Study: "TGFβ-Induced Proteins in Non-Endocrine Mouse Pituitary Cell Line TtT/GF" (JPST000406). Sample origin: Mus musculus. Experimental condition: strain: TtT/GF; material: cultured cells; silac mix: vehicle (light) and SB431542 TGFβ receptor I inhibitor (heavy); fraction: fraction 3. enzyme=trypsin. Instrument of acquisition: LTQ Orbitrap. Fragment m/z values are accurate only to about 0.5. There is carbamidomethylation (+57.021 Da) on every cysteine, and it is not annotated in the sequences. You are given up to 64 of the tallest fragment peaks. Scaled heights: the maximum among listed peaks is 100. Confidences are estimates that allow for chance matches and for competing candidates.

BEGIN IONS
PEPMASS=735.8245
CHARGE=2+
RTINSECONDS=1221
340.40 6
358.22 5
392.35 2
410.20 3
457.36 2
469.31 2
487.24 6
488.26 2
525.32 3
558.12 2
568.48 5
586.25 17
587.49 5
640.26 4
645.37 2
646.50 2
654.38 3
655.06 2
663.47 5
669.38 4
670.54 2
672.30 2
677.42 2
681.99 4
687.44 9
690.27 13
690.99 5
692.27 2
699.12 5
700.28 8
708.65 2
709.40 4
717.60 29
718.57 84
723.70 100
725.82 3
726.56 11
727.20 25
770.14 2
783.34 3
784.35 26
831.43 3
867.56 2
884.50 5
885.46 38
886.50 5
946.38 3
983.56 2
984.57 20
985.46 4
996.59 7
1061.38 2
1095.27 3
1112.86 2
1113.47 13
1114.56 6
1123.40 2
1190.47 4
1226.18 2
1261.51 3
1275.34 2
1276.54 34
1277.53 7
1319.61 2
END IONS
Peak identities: 885.46 (y9), 1276.54 (y12), 784.35 (y8), 984.57 (y10), 586.25 (b5), 1113.47 (y11), 726.56 (precursor-H2O++), 687.44 (b6), 1277.53 (y12 isotope), 487.24 (b4), 1114.56 (y11 isotope), 358.22 (b3), 886.50 (y9 isotope), 709.40 (y7-H2O), 985.46 (y10 isotope), 669.38 (b6-H2O), 1190.47 (b11), 640.26 (y6), 831.43 (b8), 525.32 (y5), 410.20 (y4), 1261.51 (b12), 946.38 (b9), 469.31 (b4-H2O), 1061.38 (b10), 670.54 (b6-H2O isotope), 488.26 (b4 isotope)
First choice: GHYEVTGSDDEAGK(+6) (confident, 99%)
Calculated mass: 1469.6366 Da
Precursor error: -1.5 ppm
Bond coverage: 10 of 13
Protein's organism: Mus musculus
Stretches of unproven order: G1-H2, G7-S8, G13-K14